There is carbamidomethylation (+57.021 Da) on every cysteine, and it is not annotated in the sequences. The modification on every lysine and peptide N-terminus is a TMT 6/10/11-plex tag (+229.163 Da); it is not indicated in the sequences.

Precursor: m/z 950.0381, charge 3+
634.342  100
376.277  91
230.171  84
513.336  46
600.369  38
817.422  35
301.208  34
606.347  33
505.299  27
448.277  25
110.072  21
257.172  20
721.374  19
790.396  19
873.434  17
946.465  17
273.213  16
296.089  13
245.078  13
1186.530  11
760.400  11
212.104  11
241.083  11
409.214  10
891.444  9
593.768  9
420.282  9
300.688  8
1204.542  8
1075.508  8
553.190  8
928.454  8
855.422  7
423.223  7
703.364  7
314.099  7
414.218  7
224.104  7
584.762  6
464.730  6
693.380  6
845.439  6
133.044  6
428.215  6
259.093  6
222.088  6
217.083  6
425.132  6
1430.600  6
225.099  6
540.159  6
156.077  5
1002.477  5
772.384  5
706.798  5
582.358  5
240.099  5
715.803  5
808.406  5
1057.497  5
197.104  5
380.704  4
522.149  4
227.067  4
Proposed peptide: AFGESST(ph)ES(ph)DEDEEEGCSHK
Certainty: leaning
Lower-ranked matches: AFGESS(ph)TES(ph)DEDEEEGCSHK [doubtful]
Protein: E3 ubiquitin-protein ligase PPP1R11 (Ppp1r11, Q8K1L5) | Taxon: Mus musculus | Measured neutral mass: 2847.092 Da
Peaks accounted for (top candidate): 110.072 H immonium, 133.044 C(cam) immonium, 197.104 internal SH-CO, 217.083 internal ES, 225.099 internal SH, 227.067 internal DE-H2O, 230.171 intact tag, 241.083 internal EE-H2O, 245.078 internal DE, 257.172 y2(2+), 259.093 internal EE, 273.213 a1, 300.688 y3(2+), 301.208 b1, 376.277 y1, 380.704 y4(2+), 409.214 y5(2+), 420.282 a2, 448.277 b2, 464.730 y6-H2O(2+), 505.299 b3, 513.336 y2, 582.358 y3-H2O, 593.768 y8-H2O(2+), 600.369 y3, 606.347 a4, 634.342 b4, 693.380 a5, 703.364 b5-H2O, 715.803 y10-H2O(2+), 721.374 b5, 760.400 y4, 790.396 b6-H2O, 808.406 b6, 817.422 y5, 891.444 b7-H3PO4, 928.454 y6-H2O, 946.465 y6, 1057.497 y7-H2O, 1075.508 y7, 1186.530 y8-H2O, 1204.542 y8, 1430.600 y10-H2O

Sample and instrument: In terms of species, the sample is from Mus musculus. Sample details: strain: C57BL/6J; material: pancreatic islets.